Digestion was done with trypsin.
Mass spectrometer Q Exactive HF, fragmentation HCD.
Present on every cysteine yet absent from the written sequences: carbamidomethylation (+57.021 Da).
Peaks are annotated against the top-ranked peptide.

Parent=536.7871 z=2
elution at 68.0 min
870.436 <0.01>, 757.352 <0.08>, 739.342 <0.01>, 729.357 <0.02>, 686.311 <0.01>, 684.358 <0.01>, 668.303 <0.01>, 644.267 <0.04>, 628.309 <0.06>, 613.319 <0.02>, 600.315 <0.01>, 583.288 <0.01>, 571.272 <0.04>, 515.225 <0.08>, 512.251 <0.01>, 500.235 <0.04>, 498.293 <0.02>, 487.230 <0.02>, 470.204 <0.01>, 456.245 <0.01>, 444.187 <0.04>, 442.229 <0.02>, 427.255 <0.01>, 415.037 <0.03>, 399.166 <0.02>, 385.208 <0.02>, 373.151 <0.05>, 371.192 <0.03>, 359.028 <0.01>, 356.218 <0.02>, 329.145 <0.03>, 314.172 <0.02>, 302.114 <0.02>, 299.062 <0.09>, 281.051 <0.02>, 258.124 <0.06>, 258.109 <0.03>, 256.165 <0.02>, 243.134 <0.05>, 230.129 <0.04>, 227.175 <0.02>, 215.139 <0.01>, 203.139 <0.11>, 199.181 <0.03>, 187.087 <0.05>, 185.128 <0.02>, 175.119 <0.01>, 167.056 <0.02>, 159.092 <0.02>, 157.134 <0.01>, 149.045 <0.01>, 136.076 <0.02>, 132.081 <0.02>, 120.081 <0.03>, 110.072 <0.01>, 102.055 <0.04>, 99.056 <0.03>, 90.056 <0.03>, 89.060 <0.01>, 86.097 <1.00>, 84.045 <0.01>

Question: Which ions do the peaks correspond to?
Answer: 90.056 is y1 +A, 203.139 is y2 +I, 258.124 is b2 +AW, 373.151 is b3 +D, 444.187 is b4 +A, 515.225 is b5 +A, 628.309 is b6 +I, 757.352 is b7 +E, 870.436 is b8 +L, 185.128 is y2-H2O, 427.255 is y4-H2O, 739.342 is b7-H2O, 230.129 is a2, 487.230 is a5, 600.315 is a6, 729.357 is a7, 199.181 is internal LI-CO, 215.139 is internal IE-CO, 227.175 is internal LI, 243.134 is internal IE, 256.165 is internal AAI, 258.109 is internal DAA, 302.114 is internal WD, 314.172 is internal AIE, 356.218 is internal IEL, 371.192 is internal DAAI, 385.208 is internal AAIE, 84.045 is imm. E-H2O, 86.097 is imm. L/I, 102.055 is imm. E, 159.092 is imm. W

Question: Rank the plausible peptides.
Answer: {"AWDAAIELIA": 0.99}

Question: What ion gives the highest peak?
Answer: The ion imm. L/I accounts for m/z 86.097: the immonium ion of leucine or isoleucine.